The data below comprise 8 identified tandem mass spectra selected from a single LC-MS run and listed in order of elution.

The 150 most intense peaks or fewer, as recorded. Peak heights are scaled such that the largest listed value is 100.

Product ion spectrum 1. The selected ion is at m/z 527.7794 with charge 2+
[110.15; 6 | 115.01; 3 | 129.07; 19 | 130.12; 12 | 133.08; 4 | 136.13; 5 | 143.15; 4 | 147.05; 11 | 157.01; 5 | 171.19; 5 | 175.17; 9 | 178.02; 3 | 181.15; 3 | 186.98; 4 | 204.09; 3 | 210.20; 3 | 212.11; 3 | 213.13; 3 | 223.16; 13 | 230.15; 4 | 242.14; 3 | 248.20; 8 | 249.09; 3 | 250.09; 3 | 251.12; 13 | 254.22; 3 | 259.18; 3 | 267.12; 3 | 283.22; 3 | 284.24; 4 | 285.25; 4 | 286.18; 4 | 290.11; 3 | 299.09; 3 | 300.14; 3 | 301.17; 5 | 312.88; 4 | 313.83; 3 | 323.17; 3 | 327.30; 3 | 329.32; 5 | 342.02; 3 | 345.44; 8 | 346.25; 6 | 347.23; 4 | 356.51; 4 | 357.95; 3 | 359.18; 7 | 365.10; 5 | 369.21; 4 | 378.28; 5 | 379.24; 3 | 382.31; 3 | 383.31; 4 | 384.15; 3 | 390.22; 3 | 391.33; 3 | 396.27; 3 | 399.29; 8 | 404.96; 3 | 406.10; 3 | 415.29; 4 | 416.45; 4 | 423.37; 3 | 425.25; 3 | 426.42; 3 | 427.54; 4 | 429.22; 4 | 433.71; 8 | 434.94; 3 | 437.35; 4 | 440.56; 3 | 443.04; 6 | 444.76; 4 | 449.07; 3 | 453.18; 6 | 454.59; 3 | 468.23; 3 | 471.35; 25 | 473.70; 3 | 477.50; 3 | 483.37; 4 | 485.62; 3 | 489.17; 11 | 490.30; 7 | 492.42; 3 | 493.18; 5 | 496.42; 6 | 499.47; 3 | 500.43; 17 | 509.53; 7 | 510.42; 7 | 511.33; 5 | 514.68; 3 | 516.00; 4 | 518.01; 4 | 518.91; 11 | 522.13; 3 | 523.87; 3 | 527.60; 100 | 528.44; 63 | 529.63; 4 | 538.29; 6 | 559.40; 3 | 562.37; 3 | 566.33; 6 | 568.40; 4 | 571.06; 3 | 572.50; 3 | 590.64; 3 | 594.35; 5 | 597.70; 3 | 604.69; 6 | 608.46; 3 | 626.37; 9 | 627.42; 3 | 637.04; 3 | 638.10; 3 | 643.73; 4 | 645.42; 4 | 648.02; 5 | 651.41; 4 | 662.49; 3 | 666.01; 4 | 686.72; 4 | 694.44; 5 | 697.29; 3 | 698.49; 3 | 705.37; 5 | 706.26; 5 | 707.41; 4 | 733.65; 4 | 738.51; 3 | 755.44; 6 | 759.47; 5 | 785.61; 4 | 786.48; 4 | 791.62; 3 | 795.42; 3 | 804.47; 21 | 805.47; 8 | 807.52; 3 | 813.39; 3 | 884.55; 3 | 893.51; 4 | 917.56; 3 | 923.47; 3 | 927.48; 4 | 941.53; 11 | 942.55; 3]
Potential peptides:
1. LGEEHIQTK	near certain
Elemental formula: C45H75N13O16 | Bonds covered: 7 of 8
Labelled peaks: 110.15 [immonium H], 129.07 [y1-H2O], 143.15 [a2], 147.05 [y1], 171.19 [b2], 248.20 [y2], 300.14 [b3], 429.22 [b4], 471.35 [y8^2+], 489.17 [y4], 518.91 [prec-H2O^2+], 566.33 [b5], 626.37 [y5], 627.42 [y5 isotope], 755.44 [y6], 807.52 [b7], 884.55 [y7], 941.53 [y8], 942.55 [y8 isotope]

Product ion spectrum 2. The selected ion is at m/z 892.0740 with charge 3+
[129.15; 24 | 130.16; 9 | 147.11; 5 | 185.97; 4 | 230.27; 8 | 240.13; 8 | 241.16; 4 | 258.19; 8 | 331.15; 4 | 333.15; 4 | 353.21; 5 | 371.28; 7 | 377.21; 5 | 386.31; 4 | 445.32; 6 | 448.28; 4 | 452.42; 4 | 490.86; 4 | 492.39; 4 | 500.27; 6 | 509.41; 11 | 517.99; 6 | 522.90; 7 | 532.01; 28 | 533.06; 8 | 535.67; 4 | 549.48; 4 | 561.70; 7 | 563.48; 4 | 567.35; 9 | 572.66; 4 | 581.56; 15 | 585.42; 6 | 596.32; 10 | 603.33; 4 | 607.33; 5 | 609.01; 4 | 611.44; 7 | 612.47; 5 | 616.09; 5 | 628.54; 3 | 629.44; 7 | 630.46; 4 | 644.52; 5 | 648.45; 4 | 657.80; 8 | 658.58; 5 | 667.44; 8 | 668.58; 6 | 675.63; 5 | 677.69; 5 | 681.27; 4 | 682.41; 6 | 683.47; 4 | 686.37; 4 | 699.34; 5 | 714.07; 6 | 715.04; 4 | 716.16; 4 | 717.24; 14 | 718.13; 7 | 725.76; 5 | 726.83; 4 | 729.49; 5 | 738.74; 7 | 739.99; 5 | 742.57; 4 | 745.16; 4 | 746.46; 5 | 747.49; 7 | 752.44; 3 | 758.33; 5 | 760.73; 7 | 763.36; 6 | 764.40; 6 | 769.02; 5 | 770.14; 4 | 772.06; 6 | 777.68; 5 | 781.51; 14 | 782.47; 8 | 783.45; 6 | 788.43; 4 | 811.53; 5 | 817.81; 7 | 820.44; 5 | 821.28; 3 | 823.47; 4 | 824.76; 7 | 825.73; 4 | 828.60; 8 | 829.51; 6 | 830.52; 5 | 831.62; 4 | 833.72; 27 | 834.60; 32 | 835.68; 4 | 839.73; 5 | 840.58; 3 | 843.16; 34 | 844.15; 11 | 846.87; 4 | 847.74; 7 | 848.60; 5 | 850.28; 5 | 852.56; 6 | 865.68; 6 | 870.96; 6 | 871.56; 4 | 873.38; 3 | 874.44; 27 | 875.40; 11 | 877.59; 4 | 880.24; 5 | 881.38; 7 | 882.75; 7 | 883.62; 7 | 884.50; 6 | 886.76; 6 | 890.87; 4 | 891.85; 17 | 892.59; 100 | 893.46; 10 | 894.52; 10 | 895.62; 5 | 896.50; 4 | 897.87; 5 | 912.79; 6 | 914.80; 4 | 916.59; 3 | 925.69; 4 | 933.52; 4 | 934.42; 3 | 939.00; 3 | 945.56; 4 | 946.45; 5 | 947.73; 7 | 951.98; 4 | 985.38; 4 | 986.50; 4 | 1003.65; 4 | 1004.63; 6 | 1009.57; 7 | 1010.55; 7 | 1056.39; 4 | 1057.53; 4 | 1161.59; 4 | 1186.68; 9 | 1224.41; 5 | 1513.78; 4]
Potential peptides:
1. KTFATM(ox)DHNVSTTSQDINASGSM(ox)AK	near certain
Elemental formula: C108H176N32O43S2 | Bonds covered: 15 of 24
Labelled peaks: 129.15 [y1-H2O], 230.27 [b2], 448.28 [b4], 452.42 [y4], 509.41 [y5], 532.01 [b9^2+], 549.48 [b5], 581.56 [b10^2+], 596.32 [y6], 667.44 [y7], 675.63 [b12^2+], 714.07 [y14^2+], 764.40 [y8-NH3], 781.51 [y8], 782.47 [y8 isotope], 811.53 [b7], 833.72 [b15^2+], 894.52 [y9], 895.62 [y9 isotope], 947.73 [b17^2+], 1004.63 [b18^2+], 1009.57 [y10], 1161.59 [b10], 1513.78 [y15]

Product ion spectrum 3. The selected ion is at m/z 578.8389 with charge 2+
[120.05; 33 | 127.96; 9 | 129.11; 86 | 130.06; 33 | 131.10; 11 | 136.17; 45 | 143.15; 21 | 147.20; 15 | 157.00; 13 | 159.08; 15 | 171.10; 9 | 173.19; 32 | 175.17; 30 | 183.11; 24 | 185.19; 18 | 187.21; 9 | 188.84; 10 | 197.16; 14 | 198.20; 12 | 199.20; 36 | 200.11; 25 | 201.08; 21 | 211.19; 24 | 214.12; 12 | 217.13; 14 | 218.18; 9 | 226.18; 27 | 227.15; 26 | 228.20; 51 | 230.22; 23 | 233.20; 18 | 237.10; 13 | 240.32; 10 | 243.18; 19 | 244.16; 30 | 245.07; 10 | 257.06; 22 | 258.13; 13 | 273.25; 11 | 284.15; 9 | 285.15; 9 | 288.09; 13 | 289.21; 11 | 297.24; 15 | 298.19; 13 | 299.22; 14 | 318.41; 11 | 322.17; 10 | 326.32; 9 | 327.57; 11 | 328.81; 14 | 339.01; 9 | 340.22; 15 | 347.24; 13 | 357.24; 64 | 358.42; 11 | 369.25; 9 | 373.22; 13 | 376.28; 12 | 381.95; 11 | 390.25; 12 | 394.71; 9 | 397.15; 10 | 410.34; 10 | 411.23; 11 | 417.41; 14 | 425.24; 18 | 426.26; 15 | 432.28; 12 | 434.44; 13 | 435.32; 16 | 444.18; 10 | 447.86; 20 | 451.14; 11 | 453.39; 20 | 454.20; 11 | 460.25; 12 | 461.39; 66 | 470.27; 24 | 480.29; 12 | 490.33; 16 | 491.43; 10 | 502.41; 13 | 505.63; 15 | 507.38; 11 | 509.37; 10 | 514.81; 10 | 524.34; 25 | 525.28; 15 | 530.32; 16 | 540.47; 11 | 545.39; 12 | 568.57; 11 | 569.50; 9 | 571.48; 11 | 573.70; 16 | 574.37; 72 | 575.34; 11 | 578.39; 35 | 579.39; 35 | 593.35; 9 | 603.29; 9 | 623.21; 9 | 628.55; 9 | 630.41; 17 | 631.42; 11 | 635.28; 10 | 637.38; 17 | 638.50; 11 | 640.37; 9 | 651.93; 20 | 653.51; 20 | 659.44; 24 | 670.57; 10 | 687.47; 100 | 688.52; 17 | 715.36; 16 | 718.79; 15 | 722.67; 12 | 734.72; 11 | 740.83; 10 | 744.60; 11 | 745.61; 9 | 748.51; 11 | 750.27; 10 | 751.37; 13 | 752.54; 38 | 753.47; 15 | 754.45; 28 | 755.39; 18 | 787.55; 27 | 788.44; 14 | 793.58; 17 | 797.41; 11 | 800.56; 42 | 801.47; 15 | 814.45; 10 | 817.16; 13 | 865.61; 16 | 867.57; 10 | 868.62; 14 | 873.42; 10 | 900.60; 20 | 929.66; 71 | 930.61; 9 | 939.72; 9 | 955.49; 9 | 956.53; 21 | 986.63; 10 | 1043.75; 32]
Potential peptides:
1. INELLIAQSR	near certain
Elemental formula: C50H89N15O16 | Bonds covered: 8 of 9
Labelled peaks: 175.17 [y1], 211.19 [b2-NH3], 228.20 [b2], 340.22 [b3-NH3], 357.24 [b3], 358.42 [b3 isotope], 390.25 [y3], 461.39 [y4], 470.27 [b4], 574.37 [y5], 575.34 [y5 isotope], 687.47 [y6], 688.52 [y6 isotope], 800.56 [y7], 801.47 [y7 isotope], 929.66 [y8], 930.61 [y8 isotope], 1043.75 [y9]

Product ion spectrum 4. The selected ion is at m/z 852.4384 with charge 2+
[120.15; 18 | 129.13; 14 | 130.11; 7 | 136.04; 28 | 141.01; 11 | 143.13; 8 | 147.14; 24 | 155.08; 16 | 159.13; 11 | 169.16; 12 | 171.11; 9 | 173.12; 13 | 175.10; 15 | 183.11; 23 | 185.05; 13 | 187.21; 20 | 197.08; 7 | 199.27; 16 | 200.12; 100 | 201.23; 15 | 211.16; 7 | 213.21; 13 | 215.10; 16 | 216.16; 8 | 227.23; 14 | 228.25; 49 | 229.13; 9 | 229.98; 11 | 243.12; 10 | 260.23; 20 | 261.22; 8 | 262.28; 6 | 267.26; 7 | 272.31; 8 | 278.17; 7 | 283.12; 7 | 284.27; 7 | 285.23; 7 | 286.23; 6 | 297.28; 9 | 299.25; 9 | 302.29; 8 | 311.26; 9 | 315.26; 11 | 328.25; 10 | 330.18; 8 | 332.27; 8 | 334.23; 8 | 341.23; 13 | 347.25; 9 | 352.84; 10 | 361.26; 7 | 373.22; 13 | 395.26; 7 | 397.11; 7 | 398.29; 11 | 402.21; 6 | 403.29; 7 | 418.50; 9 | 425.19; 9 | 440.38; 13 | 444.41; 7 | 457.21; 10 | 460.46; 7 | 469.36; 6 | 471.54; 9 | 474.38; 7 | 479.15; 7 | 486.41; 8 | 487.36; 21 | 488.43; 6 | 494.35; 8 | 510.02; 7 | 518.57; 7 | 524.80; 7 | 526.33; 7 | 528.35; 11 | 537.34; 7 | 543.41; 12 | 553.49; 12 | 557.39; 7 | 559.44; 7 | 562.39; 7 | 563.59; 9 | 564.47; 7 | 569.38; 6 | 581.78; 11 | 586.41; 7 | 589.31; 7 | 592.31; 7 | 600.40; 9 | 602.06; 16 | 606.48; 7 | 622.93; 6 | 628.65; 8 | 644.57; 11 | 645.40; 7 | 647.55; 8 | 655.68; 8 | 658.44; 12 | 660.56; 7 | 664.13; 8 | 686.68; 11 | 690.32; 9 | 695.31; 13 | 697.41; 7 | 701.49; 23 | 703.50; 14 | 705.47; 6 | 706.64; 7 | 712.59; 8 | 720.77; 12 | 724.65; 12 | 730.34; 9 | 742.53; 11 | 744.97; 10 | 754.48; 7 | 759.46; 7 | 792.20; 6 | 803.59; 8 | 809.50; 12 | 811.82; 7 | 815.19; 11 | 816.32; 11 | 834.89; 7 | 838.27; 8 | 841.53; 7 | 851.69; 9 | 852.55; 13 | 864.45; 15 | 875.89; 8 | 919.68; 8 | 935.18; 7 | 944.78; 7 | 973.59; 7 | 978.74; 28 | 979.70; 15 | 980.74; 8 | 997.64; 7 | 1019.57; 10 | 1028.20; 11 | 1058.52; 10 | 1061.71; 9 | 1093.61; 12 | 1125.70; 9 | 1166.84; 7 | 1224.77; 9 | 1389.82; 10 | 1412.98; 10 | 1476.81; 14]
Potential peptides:
1. NISTYM(ox)NYTINLLK	near certain
Elemental formula: C76H122N18O24S | Bonds covered: 11 of 13
Labelled peaks: 129.13 [y1-H2O], 136.04 [immonium Y], 147.14 [y1], 200.12 [a2], 211.16 [b2-NH3], 228.25 [b2], 260.23 [y2], 297.28 [b3-H2O], 315.26 [b3], 373.22 [y3], 398.29 [b4-H2O], 469.36 [y4-H2O], 487.36 [y4], 488.43 [y4 isotope], 562.39 [b5-NH3], 600.40 [y5], 701.49 [y6], 864.45 [y7], 978.74 [y8], 979.70 [y8 isotope], 1125.70 [y9], 1389.82 [y11], 1476.81 [y12]

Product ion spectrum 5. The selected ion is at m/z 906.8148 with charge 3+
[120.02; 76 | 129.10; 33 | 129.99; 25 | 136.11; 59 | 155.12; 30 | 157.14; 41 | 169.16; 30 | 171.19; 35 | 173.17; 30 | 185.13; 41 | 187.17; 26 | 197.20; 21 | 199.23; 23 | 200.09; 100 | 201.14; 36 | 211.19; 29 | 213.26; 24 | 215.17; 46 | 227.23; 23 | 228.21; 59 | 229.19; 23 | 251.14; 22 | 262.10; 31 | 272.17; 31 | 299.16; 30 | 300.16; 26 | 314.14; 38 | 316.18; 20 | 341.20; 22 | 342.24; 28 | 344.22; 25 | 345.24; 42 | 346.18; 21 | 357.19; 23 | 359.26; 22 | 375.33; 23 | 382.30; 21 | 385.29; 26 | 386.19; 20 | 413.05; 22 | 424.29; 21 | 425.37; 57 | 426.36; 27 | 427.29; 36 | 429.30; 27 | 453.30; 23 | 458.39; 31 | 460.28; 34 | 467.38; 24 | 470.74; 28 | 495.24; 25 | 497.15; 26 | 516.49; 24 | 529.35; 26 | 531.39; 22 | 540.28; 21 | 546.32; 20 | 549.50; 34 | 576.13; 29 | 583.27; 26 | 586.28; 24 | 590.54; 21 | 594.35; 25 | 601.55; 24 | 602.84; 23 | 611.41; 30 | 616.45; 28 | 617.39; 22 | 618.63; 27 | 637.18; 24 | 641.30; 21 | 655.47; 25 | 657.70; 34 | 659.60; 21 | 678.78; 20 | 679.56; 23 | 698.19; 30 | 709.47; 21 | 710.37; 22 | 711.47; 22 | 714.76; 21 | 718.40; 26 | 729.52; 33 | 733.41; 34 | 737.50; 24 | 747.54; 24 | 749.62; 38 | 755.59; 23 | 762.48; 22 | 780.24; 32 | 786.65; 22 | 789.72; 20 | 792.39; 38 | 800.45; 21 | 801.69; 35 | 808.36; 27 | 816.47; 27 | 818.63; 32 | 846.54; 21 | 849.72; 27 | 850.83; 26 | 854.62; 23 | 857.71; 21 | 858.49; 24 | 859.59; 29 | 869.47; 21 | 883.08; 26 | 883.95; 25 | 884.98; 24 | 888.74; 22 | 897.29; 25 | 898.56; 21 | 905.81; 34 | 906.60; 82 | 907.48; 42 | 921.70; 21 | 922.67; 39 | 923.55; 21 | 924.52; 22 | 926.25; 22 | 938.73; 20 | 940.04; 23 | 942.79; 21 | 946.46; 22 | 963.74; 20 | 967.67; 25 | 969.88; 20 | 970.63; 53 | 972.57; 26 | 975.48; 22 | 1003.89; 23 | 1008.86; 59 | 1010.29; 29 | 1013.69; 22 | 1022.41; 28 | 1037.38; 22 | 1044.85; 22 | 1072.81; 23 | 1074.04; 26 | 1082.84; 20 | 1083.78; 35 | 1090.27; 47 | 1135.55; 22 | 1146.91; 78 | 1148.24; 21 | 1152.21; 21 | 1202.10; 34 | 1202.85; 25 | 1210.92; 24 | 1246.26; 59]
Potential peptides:
1. NIAQLSSINNLDHISFQVIADHIR	very likely
Elemental formula: C119H192N36O37 | Bonds covered: 7 of 23
Labelled peaks: 120.02 [immonium F], 157.14 [y1-H2O], 200.09 [a2], 228.21 [b2], 299.16 [b3], 425.37 [y3], 427.29 [b4], 540.28 [y4 or b5], 611.41 [y5], 718.40 [y12^2+], 946.46 [y16^2+], 1090.27 [y19^2+ or b20^2+], 1146.91 [y20^2+], 1210.92 [y21^2+], 1246.26 [y22^2+]

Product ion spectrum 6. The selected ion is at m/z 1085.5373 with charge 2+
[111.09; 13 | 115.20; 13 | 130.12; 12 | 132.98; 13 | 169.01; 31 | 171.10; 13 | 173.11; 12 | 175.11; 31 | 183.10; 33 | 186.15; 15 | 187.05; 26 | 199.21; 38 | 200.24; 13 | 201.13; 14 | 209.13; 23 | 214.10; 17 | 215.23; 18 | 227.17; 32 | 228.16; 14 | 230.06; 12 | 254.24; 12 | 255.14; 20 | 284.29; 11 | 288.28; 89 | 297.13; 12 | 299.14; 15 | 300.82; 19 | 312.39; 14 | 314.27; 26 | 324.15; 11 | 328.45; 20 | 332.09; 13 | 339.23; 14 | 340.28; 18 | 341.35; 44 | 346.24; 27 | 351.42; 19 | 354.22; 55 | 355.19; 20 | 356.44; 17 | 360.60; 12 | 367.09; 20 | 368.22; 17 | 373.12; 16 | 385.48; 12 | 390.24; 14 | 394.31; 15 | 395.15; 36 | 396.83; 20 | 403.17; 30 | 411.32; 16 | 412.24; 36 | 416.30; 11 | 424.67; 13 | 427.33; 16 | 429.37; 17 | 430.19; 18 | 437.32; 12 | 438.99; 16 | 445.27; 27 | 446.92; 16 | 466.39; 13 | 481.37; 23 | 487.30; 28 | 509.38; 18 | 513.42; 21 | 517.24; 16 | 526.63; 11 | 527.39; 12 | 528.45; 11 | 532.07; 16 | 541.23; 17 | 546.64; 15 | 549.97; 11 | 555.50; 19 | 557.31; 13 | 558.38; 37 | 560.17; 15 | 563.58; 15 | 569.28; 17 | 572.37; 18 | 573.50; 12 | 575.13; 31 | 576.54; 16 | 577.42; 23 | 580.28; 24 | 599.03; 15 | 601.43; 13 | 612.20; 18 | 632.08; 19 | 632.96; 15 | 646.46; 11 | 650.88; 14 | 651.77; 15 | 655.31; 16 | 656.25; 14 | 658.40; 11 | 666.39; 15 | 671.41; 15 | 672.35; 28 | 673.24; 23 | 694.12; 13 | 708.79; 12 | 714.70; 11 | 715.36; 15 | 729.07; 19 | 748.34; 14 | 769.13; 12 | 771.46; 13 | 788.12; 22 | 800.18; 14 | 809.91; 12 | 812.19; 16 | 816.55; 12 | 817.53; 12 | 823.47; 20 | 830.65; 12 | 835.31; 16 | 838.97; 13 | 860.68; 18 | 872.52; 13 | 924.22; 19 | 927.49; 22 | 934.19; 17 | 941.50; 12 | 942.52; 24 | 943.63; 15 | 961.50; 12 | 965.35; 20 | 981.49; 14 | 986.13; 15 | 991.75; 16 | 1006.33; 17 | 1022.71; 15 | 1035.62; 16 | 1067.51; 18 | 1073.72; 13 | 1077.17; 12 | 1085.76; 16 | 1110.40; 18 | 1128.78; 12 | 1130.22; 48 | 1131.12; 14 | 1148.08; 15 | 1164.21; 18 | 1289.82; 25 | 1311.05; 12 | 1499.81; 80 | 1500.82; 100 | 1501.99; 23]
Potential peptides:
1. IINAC(cam)VPLSEMFGYATDLR	near certain
Elemental formula: C96H152N24O29S2 | Bonds covered: 11 of 18
Labelled peaks: 175.11 [y1], 199.21 [a2], 209.13 [b2-H2O], 227.17 [b2], 288.28 [y2], 324.15 [b3-NH3], 341.35 [b3], 394.31 [b4-H2O], 395.15 [b4-NH3], 403.17 [y3], 412.24 [b4], 572.37 [b5], 575.13 [y5], 671.41 [b6], 942.52 [y8], 943.63 [y8 isotope], 1073.72 [y9], 1499.81 [y13]

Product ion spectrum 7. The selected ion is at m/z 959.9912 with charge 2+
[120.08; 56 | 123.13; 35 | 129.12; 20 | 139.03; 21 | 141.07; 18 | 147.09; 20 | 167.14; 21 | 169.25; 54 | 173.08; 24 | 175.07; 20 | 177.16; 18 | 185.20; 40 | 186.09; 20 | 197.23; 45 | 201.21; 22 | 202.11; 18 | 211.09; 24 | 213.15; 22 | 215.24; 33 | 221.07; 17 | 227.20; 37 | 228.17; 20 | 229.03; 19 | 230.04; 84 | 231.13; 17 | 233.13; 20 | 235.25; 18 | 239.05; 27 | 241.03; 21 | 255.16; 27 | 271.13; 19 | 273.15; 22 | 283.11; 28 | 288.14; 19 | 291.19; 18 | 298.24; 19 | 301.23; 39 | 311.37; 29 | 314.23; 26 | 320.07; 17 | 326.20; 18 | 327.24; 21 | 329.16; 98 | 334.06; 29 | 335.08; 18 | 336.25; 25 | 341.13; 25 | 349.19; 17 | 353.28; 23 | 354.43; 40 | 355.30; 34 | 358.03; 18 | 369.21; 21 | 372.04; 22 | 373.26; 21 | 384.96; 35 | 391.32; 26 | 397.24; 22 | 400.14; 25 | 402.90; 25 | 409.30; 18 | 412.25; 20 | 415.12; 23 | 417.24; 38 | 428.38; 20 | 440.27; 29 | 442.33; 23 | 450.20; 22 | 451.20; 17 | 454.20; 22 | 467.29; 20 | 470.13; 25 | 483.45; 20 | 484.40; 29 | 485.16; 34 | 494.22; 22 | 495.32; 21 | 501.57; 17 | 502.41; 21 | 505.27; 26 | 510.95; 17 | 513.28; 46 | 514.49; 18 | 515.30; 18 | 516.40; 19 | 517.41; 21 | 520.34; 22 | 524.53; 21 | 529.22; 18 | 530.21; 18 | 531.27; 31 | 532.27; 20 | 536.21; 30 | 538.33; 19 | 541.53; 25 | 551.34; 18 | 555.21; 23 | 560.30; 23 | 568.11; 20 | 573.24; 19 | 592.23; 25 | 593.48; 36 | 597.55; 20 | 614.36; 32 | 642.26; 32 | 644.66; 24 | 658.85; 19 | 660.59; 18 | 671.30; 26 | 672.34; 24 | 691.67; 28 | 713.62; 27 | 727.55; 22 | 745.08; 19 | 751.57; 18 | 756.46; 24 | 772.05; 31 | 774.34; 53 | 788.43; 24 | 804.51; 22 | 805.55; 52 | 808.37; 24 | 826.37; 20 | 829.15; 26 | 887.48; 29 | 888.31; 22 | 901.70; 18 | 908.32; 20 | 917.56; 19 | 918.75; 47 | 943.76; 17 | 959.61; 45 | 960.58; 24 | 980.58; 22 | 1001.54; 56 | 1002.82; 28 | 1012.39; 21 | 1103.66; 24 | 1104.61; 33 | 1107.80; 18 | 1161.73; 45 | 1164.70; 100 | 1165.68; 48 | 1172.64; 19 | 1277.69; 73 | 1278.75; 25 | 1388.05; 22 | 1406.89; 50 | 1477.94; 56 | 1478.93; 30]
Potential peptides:
1. DGGVIAELYNIELDELR	near certain
Elemental formula: C84H135N21O30 | Bonds covered: 14 of 16
Labelled peaks: 173.08 [b2], 175.07 [y1], 230.04 [b3], 288.14 [y2], 329.16 [b4], 417.24 [y3], 442.33 [b5], 513.28 [b6], 515.30 [y4-NH3], 532.27 [y4], 614.36 [a7], 642.26 [b7], 774.34 [y6], 887.48 [y7], 1001.54 [y8], 1164.70 [y9], 1165.68 [y9 isotope], 1277.69 [y10], 1278.75 [y10 isotope], 1406.89 [y11], 1477.94 [y12], 1478.93 [y12 isotope]

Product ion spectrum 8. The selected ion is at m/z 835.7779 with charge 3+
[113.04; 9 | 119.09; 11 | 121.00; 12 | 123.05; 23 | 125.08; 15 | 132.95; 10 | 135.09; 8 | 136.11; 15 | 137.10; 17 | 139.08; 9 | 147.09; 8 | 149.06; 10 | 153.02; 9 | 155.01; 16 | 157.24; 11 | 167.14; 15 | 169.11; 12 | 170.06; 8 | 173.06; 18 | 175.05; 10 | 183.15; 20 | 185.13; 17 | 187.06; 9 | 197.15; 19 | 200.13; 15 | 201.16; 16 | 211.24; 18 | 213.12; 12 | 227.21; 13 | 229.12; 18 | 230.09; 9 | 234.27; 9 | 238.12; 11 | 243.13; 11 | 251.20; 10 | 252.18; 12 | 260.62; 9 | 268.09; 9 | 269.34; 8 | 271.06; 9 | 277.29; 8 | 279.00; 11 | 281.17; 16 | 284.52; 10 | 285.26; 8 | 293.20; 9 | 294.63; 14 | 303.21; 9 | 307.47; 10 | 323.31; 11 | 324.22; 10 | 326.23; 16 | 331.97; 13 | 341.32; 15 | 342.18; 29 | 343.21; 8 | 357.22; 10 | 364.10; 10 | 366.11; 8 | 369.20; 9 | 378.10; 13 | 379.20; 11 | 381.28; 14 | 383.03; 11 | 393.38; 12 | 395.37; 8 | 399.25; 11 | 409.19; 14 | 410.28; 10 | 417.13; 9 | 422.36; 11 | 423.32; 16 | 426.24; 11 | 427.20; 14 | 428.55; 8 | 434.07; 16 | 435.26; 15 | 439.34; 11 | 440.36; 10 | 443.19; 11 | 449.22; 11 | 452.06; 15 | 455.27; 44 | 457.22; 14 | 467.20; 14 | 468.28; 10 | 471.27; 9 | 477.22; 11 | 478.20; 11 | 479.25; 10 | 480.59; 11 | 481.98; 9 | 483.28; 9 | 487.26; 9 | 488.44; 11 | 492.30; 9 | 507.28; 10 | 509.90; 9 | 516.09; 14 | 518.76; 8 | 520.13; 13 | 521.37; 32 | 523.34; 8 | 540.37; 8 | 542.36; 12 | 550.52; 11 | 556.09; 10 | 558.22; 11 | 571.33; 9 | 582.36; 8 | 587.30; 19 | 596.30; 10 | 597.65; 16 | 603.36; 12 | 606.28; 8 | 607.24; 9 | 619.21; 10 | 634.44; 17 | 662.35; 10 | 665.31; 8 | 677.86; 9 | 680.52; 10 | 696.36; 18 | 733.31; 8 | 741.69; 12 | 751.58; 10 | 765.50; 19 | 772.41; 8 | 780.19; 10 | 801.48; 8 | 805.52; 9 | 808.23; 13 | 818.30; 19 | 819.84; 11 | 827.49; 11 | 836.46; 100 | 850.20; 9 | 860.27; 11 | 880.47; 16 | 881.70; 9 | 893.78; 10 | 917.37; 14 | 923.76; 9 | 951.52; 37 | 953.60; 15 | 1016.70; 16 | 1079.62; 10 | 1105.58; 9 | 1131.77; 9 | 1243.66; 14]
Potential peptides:
1. LDLLIDPIIQEYQADMLSSLSK	near certain
Elemental formula: C112H185N25O37S | Bonds covered: 11 of 21
Labelled peaks: 136.11 [immonium Y], 147.09 [y1], 201.16 [a2], 229.12 [b2], 234.27 [y2], 342.18 [b3], 455.27 [b4], 521.37 [y5], 634.44 [y6], 765.50 [y7], 880.47 [y8], 951.52 [y9], 1079.62 [y10]

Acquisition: Taxonomy: Buchnera aphidicola str. APS (Acyrthosiphon pisum). Buchnera cells isolated from pea aphids, lysed (lysozyme, EDTA, Triton, DNase), pH 10, 5000g spins, 30,000g pellet in TET buffer; SDS-PAGE bands excised; C18 nanoLC-MS/MS on Orbitrap Fusion, HCD; SEQUEST/Proteome Discoverer. Sample conditions: strain: APS (symbiont of Acyrthosiphon pisum); material: Buchnera cells isolated from pea aphids; host: Acyrthosiphon pisum line LSR1, 4th instar. Peptides were generated by digestion with trypsin. The mass spectrometer used for acquisition was Orbitrap Fusion. Low-resolution MS/MS; allow 0.5 m/z on fragment masses.